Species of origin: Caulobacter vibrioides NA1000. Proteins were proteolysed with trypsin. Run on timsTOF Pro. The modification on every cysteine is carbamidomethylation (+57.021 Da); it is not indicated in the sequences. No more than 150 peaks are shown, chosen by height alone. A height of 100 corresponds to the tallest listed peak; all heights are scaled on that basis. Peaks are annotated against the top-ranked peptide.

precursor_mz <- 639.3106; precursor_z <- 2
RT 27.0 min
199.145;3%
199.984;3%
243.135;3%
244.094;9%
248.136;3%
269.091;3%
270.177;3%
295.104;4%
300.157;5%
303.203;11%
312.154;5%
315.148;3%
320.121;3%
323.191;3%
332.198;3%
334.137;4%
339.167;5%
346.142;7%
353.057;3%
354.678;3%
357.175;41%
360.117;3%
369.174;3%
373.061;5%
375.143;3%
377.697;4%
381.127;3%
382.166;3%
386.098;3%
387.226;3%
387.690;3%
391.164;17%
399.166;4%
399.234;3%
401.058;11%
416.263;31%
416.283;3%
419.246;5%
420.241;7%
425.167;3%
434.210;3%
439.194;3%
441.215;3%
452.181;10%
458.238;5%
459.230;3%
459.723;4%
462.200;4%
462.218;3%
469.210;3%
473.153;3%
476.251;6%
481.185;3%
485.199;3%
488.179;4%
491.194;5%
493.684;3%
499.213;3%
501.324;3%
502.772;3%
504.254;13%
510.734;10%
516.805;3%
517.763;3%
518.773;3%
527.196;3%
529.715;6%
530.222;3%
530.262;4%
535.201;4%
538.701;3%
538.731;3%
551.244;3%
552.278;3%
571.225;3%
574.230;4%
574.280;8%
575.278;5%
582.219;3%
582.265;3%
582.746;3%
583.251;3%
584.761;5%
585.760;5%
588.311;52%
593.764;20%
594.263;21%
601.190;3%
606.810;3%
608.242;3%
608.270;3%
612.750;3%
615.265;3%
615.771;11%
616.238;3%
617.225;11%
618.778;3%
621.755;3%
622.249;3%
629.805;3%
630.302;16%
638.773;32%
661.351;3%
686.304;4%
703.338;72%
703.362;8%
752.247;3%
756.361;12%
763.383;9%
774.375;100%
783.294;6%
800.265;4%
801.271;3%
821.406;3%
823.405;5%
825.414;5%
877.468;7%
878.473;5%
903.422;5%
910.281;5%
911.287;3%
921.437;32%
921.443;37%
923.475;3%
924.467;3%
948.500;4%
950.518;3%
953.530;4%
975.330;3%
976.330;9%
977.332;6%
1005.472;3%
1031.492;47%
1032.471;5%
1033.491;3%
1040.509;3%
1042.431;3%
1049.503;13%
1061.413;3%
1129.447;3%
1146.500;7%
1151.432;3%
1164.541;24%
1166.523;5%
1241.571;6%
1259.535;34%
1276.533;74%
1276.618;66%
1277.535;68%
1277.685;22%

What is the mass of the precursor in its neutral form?
From (m/z − 1.00728) × 2 we get 1276.607 Da.

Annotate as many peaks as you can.
ion	m/z
DQ internal	244.094
b3-18	339.167
b3	357.175
y7(2+)	387.690
DQF internal	391.164
y3-17	399.234
y3	416.263
DQFA internal	462.200
y5	588.311
precursor-18(2+)	630.302
y6	703.338
y7-18	756.361
y7	774.375
y8	921.443
y9-18	1031.492
y9-17	1032.471
y9	1049.503

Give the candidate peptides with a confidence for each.
- IDQFADGDLQR (0.99)

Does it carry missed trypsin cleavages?
Zero.